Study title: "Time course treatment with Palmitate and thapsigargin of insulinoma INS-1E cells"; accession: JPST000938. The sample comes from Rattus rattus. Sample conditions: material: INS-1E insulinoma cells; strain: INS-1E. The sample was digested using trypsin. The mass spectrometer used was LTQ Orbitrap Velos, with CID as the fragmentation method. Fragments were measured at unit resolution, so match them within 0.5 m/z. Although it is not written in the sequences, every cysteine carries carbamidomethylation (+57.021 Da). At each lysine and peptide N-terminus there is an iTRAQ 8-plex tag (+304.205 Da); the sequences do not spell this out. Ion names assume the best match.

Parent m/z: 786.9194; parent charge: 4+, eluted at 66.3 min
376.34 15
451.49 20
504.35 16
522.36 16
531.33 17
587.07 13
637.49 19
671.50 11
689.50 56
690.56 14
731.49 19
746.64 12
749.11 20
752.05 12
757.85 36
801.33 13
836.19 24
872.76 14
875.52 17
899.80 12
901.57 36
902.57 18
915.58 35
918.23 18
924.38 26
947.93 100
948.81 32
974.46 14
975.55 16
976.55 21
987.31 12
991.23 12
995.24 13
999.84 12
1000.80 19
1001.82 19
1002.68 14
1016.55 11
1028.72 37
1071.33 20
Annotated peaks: [(376.34, "b1"), (451.49, "y8++"), (504.35, "b2"), (531.33, "y4"), (587.07, "y10++"), (731.49, "y6"), (746.64, "b4"), (749.11, "b18+++"), (757.85, "y21+++"), (875.52, "b5"), (899.80, "y16++"), (901.57, "y8"), (902.57, "y8 M+1"), (915.58, "b23+++"), (987.31, "b16++"), (991.23, "b25+++"), (1016.55, "y9")]
Interpretation: AQLEEASSARAQALLERDGLAEEVQR
Est. probability: 0.99
Elemental formula: C124[13C]7H222N41[15N]O47 | Precursor mass error: +0.2 ppm | Share of listed intensity explained: 37% | Cleavages seen: 12 of 25 | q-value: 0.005 | From protein: Alpha-internexin (Ina, P23565) | Residues: 152-177 | Neutral mass: 3143.648 Da | Order not shown by the fragments: L3-E4, A6-R10, A11-E16, G19-L20, A21-E22, V24-Q25